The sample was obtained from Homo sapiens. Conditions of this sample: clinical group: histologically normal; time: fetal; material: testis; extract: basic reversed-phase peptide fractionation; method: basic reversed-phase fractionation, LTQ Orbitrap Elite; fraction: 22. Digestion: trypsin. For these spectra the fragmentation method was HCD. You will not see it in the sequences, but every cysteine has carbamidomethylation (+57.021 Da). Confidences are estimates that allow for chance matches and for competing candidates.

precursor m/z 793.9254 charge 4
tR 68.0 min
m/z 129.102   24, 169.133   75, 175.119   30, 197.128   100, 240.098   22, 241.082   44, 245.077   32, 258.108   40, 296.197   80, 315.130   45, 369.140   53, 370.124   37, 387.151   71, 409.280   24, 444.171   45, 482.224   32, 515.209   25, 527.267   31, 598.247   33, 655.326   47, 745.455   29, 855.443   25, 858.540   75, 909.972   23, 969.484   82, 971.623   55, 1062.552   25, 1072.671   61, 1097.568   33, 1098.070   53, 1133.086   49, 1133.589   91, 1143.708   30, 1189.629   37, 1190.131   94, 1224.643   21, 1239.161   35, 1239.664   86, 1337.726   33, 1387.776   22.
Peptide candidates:
  QEEIPVVIAASEDRLGGAIAAINSIQHNTR (fairly high, 90%)
Modified residues: none | Chemical formula: C135H226N42O46 | Precursor mass error: +2.8 ppm | Protein match: Glycosyltransferase 8 domain-containing protein 1 (GLT8D1, Q68CQ7) | Residues: 63-92 | Organism: Homo sapiens | Precursor neutral mass: 3171.672 Da
Annotation:
| m/z | ion |
|---|---|
| 175.119 | y1 |
| 527.267 | y4 |
| 655.326 | y5 |
| 855.443 | y7 |
| 969.484 | y8 |
| 1224.643 | y11 |
| 1337.726 | y12 |
| 1097.568 | y21++ |
| 1133.086 | y22++ |
| 1189.629 | y23++ |
| 1239.161 | y24++ |
| 258.108 | b2 |
| 387.151 | b3 |
| 240.098 | b2-H2O |
| 241.082 | b2-NH3 |
| 369.140 | b3-H2O |
| 370.124 | b3-NH3 |
| 482.224 | b4-H2O |
| 909.972 | b18-NH3++ |
| 169.133 | int(PV-CO) |
| 197.128 | int(PV) |
| 245.077 | int(ED) |
| 296.197 | int(PVV) |
| 409.280 | int(IPVV) |
| 1098.070 | y21++ isotope |
| 1133.589 | y22++ isotope |
| 1190.131 | y23++ isotope |
| 1239.664 | y24++ isotope |